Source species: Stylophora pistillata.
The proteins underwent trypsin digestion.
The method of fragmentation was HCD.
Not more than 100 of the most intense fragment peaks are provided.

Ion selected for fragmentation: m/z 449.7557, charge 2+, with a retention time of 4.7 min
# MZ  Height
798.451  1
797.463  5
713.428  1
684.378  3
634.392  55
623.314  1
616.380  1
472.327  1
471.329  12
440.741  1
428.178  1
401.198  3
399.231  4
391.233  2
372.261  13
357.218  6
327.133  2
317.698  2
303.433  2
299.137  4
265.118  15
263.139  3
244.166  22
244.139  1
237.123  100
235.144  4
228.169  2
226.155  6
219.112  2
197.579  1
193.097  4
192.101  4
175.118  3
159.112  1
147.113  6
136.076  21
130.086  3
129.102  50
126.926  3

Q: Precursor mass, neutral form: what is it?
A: M = (m/z − 1.00728) × 2 = 897.497 Da.

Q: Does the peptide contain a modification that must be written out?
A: Negative.

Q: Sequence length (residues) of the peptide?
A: 7 amino acid residues.

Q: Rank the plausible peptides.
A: TYYVKPK - 0.99

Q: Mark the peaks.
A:
ion	m/z
y1	147.113
y2	244.166
y3	372.261
y4	471.329
y5	634.392
y5²⁺	317.698
y6	797.463
y6²⁺	399.231
b2	265.118
b3	428.178
y1-H2O	129.102
y1-NH3	130.086
y2-H2O	226.155
a2	237.123
internal-VK	228.169
internal-YV-CO	235.144
internal-YV	263.139
internal-YY-CO	299.137
internal-YY	327.133
internal-YVK	391.233
imm. Y	136.076

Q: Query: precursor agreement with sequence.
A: The m/z calculates to 449.7553, so the error is +0.9 ppm.